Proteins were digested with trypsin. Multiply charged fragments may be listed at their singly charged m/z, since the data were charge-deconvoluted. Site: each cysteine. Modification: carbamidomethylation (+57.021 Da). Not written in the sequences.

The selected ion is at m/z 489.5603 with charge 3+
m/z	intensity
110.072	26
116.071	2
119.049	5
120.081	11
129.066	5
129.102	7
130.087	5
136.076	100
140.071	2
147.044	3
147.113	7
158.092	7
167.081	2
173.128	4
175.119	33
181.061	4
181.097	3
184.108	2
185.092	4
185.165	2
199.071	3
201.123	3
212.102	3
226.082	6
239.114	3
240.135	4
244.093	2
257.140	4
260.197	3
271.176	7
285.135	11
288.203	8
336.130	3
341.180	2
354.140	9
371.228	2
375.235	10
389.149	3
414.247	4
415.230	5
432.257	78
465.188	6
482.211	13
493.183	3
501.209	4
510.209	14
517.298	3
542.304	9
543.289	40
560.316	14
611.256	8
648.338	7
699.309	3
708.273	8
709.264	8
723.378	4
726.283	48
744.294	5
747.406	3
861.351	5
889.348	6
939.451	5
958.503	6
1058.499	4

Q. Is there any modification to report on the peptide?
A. No, nothing to report.

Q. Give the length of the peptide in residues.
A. 12 residues in total.

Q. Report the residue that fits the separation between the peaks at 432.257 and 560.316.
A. A residue mass of 128.059, that of glutamine (Q), matches the observed gap of 128.059.

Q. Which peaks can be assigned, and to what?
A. y1 (175.119), y2 (288.203), y3 (375.235), y4 (432.257), y5 (560.316), y6 (723.378), y8 (939.451), b2 (244.093), b6 (744.294), y1-NH3 (158.092), y2-NH3 (271.176), y4-H2O (414.247), y4-NH3 (415.230), y5-H2O (542.304), y5-NH3 (543.289), y9-H2O (1058.499), b2-H2O (226.082), b4-H2O (510.209), b5-H2O (611.256), b6-H2O (726.283), b7-H2O (889.348), internal SL-CO (173.128), internal SL (201.123), internal HT (239.114), internal FH-CO (257.140), internal FH (285.135), internal HTD-H2O (336.130), internal HTD (354.140), internal FHTD (501.209), imm. H (110.072), imm. F (120.081), imm. Y (136.076)

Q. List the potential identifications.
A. ENFHTDYQGSLR - secure

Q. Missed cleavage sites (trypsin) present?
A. Zero.